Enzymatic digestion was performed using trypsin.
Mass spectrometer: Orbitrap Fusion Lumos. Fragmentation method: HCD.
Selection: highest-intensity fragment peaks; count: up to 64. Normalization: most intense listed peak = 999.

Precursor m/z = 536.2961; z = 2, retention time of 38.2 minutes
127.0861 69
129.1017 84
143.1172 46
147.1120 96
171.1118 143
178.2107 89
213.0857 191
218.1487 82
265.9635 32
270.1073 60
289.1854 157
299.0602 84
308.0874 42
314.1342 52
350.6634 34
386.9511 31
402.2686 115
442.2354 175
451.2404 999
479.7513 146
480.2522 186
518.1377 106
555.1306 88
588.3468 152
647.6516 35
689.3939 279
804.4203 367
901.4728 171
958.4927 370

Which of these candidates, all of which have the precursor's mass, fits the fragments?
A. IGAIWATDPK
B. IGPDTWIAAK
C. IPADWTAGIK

Candidate B, IGPDTWIAAK. Matched b and y ions: 6 for A, 12 for B and 3 for C.

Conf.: confident
Peak labels: y1-H2O 129.1017, a2 143.1172, y1 147.1120, b2 171.1118, internal PD 213.0857, y2 218.1487, internal GPD 270.1073, y3 289.1854, internal PDT 314.1342, y4 402.2686, y8-H2O 2+ 442.2354, y8 2+ 451.2404, y9 2+ 479.7513, y5 588.3468, y6 689.3939, y7 804.4203, y8 901.4728, y9 958.4927